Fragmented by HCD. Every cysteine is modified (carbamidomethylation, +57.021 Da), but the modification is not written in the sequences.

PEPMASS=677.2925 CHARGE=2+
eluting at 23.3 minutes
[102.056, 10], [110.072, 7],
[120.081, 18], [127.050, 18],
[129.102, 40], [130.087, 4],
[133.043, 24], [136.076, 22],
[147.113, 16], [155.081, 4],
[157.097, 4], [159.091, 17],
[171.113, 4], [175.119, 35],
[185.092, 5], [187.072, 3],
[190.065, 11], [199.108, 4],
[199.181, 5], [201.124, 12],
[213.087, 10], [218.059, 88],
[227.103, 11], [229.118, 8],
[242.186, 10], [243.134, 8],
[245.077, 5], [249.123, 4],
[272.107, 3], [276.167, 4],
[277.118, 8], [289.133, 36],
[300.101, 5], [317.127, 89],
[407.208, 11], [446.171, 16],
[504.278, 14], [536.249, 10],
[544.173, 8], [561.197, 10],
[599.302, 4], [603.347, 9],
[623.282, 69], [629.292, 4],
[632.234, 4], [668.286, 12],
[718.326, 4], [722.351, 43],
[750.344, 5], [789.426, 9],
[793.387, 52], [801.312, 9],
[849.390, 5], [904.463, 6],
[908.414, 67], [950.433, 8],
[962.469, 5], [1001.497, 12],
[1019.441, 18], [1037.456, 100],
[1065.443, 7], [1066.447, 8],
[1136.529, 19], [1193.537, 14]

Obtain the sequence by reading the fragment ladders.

The precursor, m/z 677.2925 with charge state 2+, has neutral mass 1352.570 Da.

Reading the y ions from the C-terminus, with water plus a proton (19.018) as the start:
y1 175.119: +156.101 = R
y2 276.167: +101.048 = T
y3 407.208: +131.041 = M
y4 536.249: +129.041 = E
y5 623.282: +87.033 = S
y6 722.351: +99.069 = V
y7 793.387: +71.036 = A
y8 908.414: +115.027 = D
y9 1037.456: +129.042 = E
y10 1136.529: +99.073 = V
y11 1193.537: +57.008 = G
Remaining mass between the last y ion and MH+: 160.04 = C(+57.02)

b series read N-terminus first; origin at a proton (1.007):
b2 218.059: +217.052 = a gap that may be C(+57.02) + G (this step gives no order)
b3 317.127: +99.068 = V
b4 446.171: +129.044 = E
b5 561.197: +115.026 = D
b6 632.234: +71.037 = A

The spectrum is assigned to CGVEDAVSEMTR, calculated mass 1352.570 Da.

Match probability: 99%
Identified fragments:
* 175.119 = y1
* 276.167 = y2
* 407.208 = y3
* 536.249 = y4
* 623.282 = y5
* 722.351 = y6
* 793.387 = y7
* 908.414 = y8
* 1037.456 = y9
* 1136.529 = y10
* 1193.537 = y11
* 218.059 = b2
* 317.127 = b3
* 446.171 = b4
* 561.197 = b5
* 632.234 = b6
* 1019.441 = y9-H2O
* 133.043 = a1
* 190.065 = a2
* 289.133 = a3
* 668.286 = prec-H2O(2+)
* 129.102 = internal-GV-CO
* 157.097 = internal-GV
* 171.113 = internal-AV
* 187.072 = internal-DA
* 201.124 = internal-VE-CO
* 229.118 = internal-VE
* 245.077 = internal-ED
* 102.056 = imm. E